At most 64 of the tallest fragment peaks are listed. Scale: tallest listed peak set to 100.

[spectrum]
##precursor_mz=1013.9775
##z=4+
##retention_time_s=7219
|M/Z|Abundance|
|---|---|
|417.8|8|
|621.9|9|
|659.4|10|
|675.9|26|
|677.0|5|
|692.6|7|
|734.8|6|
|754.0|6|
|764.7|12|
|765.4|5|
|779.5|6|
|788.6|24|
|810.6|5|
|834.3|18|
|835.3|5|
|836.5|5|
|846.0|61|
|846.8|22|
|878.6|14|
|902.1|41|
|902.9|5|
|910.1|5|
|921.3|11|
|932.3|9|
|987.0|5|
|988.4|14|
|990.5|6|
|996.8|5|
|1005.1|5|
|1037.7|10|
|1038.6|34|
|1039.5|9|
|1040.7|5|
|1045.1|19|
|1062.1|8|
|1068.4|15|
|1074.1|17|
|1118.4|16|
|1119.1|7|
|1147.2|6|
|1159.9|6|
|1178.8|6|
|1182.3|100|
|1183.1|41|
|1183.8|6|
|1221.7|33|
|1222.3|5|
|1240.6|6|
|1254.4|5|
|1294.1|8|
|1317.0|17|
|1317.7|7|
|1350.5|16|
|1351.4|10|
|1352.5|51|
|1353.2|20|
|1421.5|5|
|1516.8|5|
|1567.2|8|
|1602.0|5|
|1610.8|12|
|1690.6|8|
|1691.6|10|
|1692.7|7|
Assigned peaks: 417.8: y8^2, 675.9: y13^2, 754.0: b12^2, 788.6: b20^3, 810.6: b13^2, 834.3: y8, 835.3: y8 iso1, 846.0: y17^2, 902.1: b24^3, 910.1: y19^2, 921.3: y9, 932.3: b15^2, 988.4: b16^2, 1045.1: b28^3, 1074.1: b29^3, 1118.4: b18^2, 1182.3: b20^2, 1221.7: b21-H2O^2 or b34^3, 1317.0: b23^2, 1350.5: y13, 1351.4: y13 iso1, 1352.5: b24^2, 1421.5: y14, 1690.6: y17, 1691.6: y17 iso1
Rank 1: (tmt)-LSAHTHTLSLTDINELVC(cam)GAPGDAPC(cam)ATSPC(cam)GGAGC(cam)R (almost certain)
Chemical formula: C163[13C]4H271N50[15N]O58S4
Calculated monoisotopic mass: 4051.8811 Da
Precursor mass error: -0.1 ppm
Matched intensity: 59%
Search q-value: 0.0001
From protein: Laminin subunit beta-2 (LAMB2, P55268)
Protein's organism: Homo sapiens
Precursor neutral mass: 4051.881 Da

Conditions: Material from Homo sapiens was analysed. Protease: trypsin. How were the spectra acquired? On Orbitrap Fusion, using CID. Fragment tolerance: 0.5 m/z.